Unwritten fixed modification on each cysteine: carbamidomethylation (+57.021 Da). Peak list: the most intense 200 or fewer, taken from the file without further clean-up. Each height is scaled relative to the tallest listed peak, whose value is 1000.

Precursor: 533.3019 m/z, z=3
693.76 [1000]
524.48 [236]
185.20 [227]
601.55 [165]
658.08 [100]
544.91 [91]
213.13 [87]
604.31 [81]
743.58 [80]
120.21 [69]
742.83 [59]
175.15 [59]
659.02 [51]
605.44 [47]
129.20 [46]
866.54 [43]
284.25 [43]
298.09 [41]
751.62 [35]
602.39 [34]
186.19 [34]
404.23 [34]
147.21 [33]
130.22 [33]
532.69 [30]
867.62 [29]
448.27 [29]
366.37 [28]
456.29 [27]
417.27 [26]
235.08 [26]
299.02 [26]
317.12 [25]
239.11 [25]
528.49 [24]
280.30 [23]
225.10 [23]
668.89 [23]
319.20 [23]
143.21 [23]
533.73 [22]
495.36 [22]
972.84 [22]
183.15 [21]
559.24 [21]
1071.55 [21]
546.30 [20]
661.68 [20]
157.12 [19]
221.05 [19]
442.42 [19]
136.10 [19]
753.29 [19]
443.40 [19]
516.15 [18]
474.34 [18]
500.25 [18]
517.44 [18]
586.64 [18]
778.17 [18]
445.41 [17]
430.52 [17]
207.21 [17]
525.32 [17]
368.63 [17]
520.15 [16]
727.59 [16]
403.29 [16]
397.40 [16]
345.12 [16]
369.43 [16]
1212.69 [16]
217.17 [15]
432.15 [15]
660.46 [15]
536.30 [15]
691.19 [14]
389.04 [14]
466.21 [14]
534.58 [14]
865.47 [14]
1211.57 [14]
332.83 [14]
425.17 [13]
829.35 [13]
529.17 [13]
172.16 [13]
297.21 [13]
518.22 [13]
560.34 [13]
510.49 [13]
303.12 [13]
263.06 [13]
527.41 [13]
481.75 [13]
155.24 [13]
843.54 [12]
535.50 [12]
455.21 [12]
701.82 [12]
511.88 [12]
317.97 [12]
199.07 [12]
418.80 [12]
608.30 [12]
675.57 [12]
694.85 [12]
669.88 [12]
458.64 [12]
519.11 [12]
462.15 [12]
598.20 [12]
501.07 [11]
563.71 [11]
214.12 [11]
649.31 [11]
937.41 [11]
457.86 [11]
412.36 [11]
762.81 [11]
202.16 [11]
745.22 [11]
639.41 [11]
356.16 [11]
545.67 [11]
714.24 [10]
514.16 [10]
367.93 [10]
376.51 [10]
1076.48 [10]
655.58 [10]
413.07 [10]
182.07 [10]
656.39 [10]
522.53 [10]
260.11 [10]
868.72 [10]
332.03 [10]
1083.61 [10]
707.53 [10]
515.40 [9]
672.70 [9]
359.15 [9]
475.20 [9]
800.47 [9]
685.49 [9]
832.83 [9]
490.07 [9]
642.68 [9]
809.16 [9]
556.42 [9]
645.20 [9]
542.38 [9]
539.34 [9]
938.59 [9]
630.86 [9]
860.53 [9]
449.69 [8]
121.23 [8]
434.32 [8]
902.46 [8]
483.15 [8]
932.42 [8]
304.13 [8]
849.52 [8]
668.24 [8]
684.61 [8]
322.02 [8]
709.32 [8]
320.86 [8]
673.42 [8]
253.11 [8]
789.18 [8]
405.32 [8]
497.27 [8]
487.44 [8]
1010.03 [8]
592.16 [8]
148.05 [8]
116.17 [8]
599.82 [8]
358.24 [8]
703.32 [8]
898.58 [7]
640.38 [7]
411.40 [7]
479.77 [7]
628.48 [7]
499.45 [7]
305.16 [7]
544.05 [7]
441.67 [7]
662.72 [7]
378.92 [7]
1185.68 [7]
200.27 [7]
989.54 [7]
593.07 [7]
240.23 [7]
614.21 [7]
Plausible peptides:
#1 IVALLVEEGDRVER - very high, 99%
PTMs: none | Calculated monoisotopic mass: 1596.8835 Da | Share of listed intensity explained: 39% | Bond coverage: 9 of 13 | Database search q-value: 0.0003 | Measured neutral mass: 1596.884 Da | Order not fixed by the main ion series: G9-D10, R11-E13
Peak annotations:
- 175.15: y1
- 185.20: a2
- 213.13: b2
- 280.30: y4++
- 284.25: b3
- 366.37: y6++
- 495.36: y8++
- 544.91: y9++
- 559.24: y4
- 601.55: y10++
- 658.08: y11++
- 693.76: y12++
- 742.83: y13++
- 1071.55: y9-NH3

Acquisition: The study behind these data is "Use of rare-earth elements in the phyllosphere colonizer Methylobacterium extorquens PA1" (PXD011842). The sample originates from Methylorubrum extorquens PA1. Sample conditions: strain: PA1; material: bacterial cells. Proteolysis: trypsin. How were the spectra acquired? On Orbitrap Fusion, using HCD. MS2 resolution: low (0.5 m/z tolerance).